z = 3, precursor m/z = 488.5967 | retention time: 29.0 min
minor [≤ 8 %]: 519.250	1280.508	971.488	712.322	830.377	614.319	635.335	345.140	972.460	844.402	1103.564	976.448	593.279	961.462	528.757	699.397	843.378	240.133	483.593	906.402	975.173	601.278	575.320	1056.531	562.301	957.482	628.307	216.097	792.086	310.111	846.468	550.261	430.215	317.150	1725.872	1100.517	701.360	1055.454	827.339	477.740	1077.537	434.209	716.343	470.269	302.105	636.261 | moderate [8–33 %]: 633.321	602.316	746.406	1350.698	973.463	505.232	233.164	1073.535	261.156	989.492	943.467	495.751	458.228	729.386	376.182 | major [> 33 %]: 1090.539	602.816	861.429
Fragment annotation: 233.164 a2, 261.156 b2, 345.140 int. TQD, 376.182 y3, 458.228 int. ITQD, 505.232 y4, 602.316 b10 2+, 633.321 y5, 701.360 b6-NH3, 729.386 y6-NH3, 746.406 y6, 844.402 y7-NH3, 861.429 y7, 971.488 y8-H2O, 972.460 y8-NH3, 989.492 y8, 1090.539 y9, 1350.698 y11
Possible sequences:
1) LFITQDIKEDNK (prob. 0.99)
Modifications: none | Chemical formula: C65H106N16O22 | Precursor error: +1.0 ppm | Intensity explained: 56% | Bonds covered: 10 of 11 | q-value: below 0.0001 | Protein's organism: Flavobacterium johnsoniae | Observed mass: 1462.768 Da | Stretches of unproven order: N11-K12

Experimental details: Origin (species): Flavobacterium johnsoniae. Digestion was done with trypsin. Mass spectrometer used: timsTOF Pro.